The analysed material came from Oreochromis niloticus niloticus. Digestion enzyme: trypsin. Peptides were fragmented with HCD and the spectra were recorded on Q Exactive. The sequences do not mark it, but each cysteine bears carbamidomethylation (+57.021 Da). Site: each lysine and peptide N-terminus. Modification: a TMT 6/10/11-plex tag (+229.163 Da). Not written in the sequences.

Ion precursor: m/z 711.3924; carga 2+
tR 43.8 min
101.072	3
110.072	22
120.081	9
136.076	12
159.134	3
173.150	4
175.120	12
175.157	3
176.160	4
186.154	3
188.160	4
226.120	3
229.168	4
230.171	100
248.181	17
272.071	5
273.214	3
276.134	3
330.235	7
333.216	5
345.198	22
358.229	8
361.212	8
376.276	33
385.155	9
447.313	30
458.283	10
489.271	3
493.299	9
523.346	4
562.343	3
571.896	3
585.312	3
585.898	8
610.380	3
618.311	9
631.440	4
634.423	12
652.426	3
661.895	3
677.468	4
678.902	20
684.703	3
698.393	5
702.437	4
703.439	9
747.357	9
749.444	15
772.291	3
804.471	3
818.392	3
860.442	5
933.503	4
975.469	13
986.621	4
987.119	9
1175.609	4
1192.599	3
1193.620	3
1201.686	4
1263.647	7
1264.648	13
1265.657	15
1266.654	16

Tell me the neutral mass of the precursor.
The expression (m/z − 1.00728) × 2 evaluates to 1420.770 Da.

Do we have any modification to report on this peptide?
No, nothing to report.

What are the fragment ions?
376.276 = y(1) +K | 447.313 = y(2) +A | 562.343 = y(3) +D | 804.471 = y(5) +EL | 933.503 = y(6) +E | 361.212 = b(1) +M | 489.271 = b(2) +Q | 618.311 = b(3) +E | 747.357 = b(4) +E | 860.442 = b(5) +L | 975.469 = b(6) +D | 333.216 = a(1) | 101.072 = Imm-Q | 230.171 = intact tag

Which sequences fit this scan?
MQEELDAK (99%)